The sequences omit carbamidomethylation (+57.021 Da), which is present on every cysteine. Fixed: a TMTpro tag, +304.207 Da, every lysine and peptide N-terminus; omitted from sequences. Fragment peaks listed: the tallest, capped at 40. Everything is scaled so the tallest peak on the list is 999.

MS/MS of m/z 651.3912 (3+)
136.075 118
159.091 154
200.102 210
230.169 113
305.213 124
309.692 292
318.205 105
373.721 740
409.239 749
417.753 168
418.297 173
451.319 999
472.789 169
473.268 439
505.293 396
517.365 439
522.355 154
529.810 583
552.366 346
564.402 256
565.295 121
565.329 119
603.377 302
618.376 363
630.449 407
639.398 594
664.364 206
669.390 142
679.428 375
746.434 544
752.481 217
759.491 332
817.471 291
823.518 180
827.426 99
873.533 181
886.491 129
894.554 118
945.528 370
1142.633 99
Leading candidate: AELQAQLAALSTK
ID confidence: 99%
Formula: C74[13C]14H152N18[15N]4O26 | Share of listed intensity explained: 38% | Bond coverage: 11 of 12 | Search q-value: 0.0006 | Protein: Golgin subfamily A member 3 (GOLGA3, Q08378) | Protein positions: 436-448 | Species: Homo sapiens | Residues whose order the peaks leave open: A1-E2
Ions assigned:
y1 451.319
y3 639.398
b4 746.434
b2 505.293
b6 945.528
b3 618.376
y2 552.366
b5 817.471
y4 752.481
y5 823.518
cleaved tag 305.213
y6 894.554

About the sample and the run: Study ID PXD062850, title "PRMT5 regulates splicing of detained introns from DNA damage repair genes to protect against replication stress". The sample was obtained from Homo sapiens. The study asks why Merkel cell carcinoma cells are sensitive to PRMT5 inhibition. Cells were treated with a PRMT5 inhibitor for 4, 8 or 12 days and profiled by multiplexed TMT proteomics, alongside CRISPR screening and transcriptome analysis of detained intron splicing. Recorded for this sample: material: Merkel cell carcinoma cells. The proteins had been digested by trypsin. For these measurements the instrument was Orbitrap Eclipse and fragmentation was done by HCD.